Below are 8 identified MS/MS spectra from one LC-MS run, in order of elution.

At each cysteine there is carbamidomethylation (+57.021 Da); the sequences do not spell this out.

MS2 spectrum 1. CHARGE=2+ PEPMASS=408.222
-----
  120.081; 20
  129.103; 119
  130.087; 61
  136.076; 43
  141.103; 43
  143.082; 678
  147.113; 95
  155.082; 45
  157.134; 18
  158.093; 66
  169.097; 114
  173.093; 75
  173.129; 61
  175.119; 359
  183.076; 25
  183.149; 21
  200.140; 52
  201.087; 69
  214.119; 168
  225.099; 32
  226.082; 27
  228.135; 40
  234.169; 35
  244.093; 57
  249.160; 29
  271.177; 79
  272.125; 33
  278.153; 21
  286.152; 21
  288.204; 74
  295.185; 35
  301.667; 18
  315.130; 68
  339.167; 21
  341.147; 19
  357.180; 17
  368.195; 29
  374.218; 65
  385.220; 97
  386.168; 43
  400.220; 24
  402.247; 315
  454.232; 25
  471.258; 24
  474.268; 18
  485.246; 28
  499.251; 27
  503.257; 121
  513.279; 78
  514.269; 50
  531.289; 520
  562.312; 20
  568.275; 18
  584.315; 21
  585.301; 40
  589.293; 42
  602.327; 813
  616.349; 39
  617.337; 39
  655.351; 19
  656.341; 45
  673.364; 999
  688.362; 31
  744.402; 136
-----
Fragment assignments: 143.082 is b2, 158.093 is y1-NH3, 173.093 is internal-AE-CO, 175.119 is y1, 183.076 is internal-AE-H2O, 200.140 is internal-NL-CO, 201.087 is internal-AE, 214.119 is b3, 226.082 is internal-EN-H2O, 228.135 is internal-NL, 244.093 is internal-EN, 271.177 is y2-NH3, 272.125 is internal-AAE, 288.204 is y2, 301.667 is y5^2, 315.130 is internal-AEN, 339.167 is internal-ENL-H2O, 357.180 is internal-ENL, 385.220 is y3-NH3, 386.168 is internal-AAEN, 402.247 is y3, 513.279 is y4-H2O, 531.289 is y4, 584.315 is y5-H2O, 585.301 is y5-NH3, 602.327 is y5, 655.351 is y6-H2O, 656.341 is y6-NH3, 673.364 is y6, 744.402 is y7
Peptide matches:
* AAAAENLR, very strong, 99%
Modified residues: none
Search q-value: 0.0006

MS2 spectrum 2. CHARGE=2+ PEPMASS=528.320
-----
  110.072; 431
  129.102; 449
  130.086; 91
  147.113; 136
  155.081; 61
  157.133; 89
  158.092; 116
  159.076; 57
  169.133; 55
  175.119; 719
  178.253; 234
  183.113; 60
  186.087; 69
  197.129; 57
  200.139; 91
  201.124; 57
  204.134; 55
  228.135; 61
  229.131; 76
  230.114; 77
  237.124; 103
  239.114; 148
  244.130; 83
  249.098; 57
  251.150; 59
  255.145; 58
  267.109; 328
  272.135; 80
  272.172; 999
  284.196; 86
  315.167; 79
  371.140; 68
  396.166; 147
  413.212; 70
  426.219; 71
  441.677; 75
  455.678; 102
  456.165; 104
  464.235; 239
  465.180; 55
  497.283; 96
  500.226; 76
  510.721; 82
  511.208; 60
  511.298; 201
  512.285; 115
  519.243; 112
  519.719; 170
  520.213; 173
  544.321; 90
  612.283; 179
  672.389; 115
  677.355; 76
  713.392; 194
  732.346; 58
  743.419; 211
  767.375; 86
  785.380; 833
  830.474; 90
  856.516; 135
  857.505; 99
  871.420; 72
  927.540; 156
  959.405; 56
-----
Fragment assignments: 158.092 is y1-NH3, 175.119 is y1, 183.113 is b2-NH3, 200.139 is b2, 272.135 is y2-NH3, 544.321 is y5, 672.389 is y6, 743.419 is y7, 856.516 is y8, 927.540 is y9
Peptide matches:
* KAIAQAIANR, very strong, 99%
Modified residues: none
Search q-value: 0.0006

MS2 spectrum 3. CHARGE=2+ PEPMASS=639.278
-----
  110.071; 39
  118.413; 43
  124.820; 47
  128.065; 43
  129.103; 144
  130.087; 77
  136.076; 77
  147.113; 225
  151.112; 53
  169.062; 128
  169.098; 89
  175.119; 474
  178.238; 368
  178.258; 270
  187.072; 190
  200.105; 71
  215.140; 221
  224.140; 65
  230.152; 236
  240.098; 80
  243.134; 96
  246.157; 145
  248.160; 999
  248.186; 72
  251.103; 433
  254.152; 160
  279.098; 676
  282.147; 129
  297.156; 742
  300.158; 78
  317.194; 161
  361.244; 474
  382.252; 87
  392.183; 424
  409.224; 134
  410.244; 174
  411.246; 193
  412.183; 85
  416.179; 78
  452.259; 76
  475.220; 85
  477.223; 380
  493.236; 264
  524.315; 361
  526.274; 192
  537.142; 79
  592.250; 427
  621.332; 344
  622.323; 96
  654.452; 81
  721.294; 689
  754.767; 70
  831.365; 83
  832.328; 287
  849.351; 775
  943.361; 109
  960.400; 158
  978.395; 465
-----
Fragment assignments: 169.062 is b2-H2O, 175.119 is y1, 187.072 is b2, 246.157 is y2, 282.147 is b3-H2O, 300.158 is b3, 317.194 is y3, 416.179 is y7-H2O^2, 477.223 is y4, 592.250 is y5, 721.294 is y6, 832.328 is y7-NH3, 849.351 is y7, 978.395 is y8
Peptide matches:
* EGLEQEDCAAR, very strong, 99%
Modified residues: only the fixed ones
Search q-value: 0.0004

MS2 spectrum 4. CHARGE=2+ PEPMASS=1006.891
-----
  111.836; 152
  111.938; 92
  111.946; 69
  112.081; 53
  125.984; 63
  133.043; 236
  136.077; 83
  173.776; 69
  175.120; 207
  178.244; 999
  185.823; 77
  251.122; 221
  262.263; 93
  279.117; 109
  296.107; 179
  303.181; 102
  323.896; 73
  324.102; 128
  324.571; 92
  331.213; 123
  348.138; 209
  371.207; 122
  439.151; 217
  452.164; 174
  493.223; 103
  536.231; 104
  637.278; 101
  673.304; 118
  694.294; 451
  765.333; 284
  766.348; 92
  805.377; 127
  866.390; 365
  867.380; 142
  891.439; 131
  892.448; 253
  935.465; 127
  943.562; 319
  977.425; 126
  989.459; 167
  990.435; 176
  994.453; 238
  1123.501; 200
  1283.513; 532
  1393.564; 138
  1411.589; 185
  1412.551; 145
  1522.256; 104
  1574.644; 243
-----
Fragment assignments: 133.043 is immonium C(cam), 136.077 is immonium Y, 175.120 is y1, 251.122 is a2, 279.117 is b2, 296.107 is internal-CY-CO, 324.102 is internal-CY, 439.151 is b3, 452.164 is internal-CYQ, 493.223 is y4, 637.278 is y6, 694.294 is y7, 765.333 is y8, 866.390 is y9, 977.425 is y10-NH3, 994.453 is y10, 1123.501 is y11, 1283.513 is y12, 1393.564 is y13-H2O, 1411.589 is y13, 1574.644 is y14
Peptide matches:
* MFCYQCEQTAGGSGCTR, very strong, 99%
Modified residues: only the fixed ones
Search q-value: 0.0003

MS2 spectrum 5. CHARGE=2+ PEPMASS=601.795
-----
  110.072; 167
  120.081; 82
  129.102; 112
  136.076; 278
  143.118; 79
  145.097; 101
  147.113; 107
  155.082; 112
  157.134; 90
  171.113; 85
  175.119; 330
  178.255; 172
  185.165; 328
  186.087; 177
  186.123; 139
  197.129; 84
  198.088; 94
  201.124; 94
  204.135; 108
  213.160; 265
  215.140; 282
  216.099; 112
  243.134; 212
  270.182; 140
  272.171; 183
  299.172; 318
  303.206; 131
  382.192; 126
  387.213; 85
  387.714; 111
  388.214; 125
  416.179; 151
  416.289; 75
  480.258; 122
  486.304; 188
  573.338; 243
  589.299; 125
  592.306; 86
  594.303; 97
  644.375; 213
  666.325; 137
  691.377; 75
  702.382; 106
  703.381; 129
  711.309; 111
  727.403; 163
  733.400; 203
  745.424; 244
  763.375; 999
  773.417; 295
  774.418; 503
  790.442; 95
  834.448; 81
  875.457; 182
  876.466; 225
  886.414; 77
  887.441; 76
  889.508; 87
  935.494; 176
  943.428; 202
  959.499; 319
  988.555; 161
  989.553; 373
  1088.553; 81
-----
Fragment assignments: 136.076 is immonium Y, 175.119 is y1, 197.129 is a2, 382.192 is y7^2, 480.258 is y4, 666.325 is y6, 763.375 is y7
Peptide matches:
* [Gln->pyro-Glu]-QLSQPGEYAAR, strong, 90%
Modified residues: cyclisation to pyroglutamate on the N-terminus
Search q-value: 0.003
Further peaks fit a co-eluting peptide: TAGAHGVYEGLTASPLTR, 3+, precursor 600.98. Ions: 486.304 is y4, 573.338 is y5, 594.303 is b7, 644.375 is y6, 745.424 is y7, 886.414 is b9, 943.428 is b10

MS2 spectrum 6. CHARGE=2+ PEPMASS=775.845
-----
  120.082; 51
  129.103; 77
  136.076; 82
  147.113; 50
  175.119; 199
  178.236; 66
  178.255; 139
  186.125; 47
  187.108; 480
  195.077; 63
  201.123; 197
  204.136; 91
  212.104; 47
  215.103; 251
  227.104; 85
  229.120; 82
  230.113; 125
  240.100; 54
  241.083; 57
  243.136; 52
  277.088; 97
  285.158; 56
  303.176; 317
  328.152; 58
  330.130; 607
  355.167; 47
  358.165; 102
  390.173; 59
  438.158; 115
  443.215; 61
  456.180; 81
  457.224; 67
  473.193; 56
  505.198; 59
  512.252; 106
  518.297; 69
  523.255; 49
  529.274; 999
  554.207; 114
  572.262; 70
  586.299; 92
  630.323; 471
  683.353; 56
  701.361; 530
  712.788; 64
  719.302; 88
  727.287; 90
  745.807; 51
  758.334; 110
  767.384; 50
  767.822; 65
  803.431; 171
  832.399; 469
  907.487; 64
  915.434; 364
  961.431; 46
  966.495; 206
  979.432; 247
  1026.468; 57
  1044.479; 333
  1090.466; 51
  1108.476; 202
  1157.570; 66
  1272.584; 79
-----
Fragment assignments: 175.119 is y1, 187.108 is a2, 201.123 is internal-DL-CO, 215.103 is b2, 227.104 is internal-PE, 229.120 is internal-DL, 243.136 is internal-LE, 277.088 is internal-EM[Oxidation], 303.176 is y2, 328.152 is internal-TPE, 330.130 is b3, 390.173 is internal-LEM[Oxidation], 443.215 is b4, 505.198 is internal-DLEM[Oxidation], 512.252 is y4-NH3, 529.274 is y4, 572.262 is b5, 630.323 is y5, 683.353 is y6-H2O, 701.361 is y6, 719.302 is b6, 832.399 is y7, 915.434 is y8-CH4SO, 961.431 is y8-H2O, 979.432 is y8, 1044.479 is y9-CH4SO, 1090.466 is y9-H2O, 1108.476 is y9, 1157.570 is y10-CH4SO, 1272.584 is y11-CH4SO
Peptide matches:
* DVDLEM[Oxidation]MATPEQR, very strong, 99%
Modified residues: oxidation on M6
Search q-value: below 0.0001

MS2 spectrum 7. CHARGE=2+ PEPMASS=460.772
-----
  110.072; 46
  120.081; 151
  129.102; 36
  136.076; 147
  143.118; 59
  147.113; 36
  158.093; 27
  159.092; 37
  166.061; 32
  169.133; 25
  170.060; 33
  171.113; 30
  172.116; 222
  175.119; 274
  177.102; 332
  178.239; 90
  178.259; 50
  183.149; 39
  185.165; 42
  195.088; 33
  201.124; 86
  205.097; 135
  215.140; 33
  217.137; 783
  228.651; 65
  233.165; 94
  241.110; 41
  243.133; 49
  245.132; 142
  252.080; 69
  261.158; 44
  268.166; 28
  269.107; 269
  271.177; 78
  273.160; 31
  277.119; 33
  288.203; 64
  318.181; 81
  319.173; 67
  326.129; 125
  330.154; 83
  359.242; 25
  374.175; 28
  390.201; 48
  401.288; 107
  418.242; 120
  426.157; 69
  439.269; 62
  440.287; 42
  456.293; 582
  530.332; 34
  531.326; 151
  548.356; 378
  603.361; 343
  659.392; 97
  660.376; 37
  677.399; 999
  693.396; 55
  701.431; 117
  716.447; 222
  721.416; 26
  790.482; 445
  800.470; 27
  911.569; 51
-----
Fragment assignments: 120.081 is immonium F, 158.093 is y1-NH3, 175.119 is y1, 177.102 is a2, 205.097 is b2, 228.651 is y4^2, 271.177 is y2-NH3, 288.203 is y2, 318.181 is b3, 359.242 is y3, 439.269 is y4-NH3, 456.293 is y4, 603.361 is y5, 716.447 is y6
Peptide matches:
* GFLFPALR, very strong, 99%
Modified residues: none
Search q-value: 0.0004
Further peaks fit a co-eluting peptide: MLEFLLR, 2+, precursor 461.27. Ions: 245.132 is b2, 374.175 is b3, 401.288 is y3, 548.356 is y4, 677.399 is y5, 790.482 is y6

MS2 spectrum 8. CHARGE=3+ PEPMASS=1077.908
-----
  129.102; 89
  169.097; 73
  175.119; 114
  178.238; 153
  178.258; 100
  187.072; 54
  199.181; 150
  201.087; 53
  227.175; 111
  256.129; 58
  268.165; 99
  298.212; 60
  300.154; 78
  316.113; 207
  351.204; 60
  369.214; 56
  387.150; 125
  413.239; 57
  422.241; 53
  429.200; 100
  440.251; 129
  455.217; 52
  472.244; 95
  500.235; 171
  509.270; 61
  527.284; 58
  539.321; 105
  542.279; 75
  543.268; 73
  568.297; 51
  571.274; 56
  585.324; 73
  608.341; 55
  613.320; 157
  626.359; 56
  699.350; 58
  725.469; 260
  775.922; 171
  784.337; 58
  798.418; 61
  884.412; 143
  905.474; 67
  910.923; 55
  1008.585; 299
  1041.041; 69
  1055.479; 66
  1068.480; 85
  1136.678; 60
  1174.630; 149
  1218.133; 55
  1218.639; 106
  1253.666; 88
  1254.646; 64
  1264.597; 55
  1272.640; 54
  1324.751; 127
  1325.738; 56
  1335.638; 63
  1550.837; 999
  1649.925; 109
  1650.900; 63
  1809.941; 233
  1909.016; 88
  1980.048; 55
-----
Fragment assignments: 169.097 is internal-PA, 175.119 is y1, 187.072 is internal-AD, 199.181 is a2, 201.087 is internal-EA, 227.175 is b2, 256.129 is internal-ASP, 268.165 is internal-PAV, 298.212 is b3, 300.154 is internal-LAD, 316.113 is internal-ADE, 369.214 is internal-IASP, 387.150 is internal-ADEA, 413.239 is b4, 429.200 is internal-LADE, 440.251 is internal-PAVTA, 539.321 is internal-PAVTAV, 542.279 is b5, 585.324 is a6, 613.320 is b6, 725.469 is y6, 775.922 is y14^2, 905.474 is y16^2, 1008.585 is y9, 1041.041 is y19^2, 1136.678 is y10, 1174.630 is y22^2, 1218.133 is y23^2, 1218.639 is y23^2 iso1, 1253.666 is y24^2, 1324.751 is y12, 1550.837 is y14, 1649.925 is y15, 1809.941 is y16, 1909.016 is y17, 1980.048 is y18
Peptide matches:
* LLADEAIASPAVTAVCVPEGMKPADIINPLR, very strong, 99%
Modified residues: only the fixed ones
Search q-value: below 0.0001

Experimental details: This one is from Moorella thermoacetica ATCC 39073. Conditions of this sample: strain: ATCC 39073. Peptides were generated by digestion with trypsin. For these measurements the instrument was Orbitrap Fusion Lumos and fragmentation was done by HCD.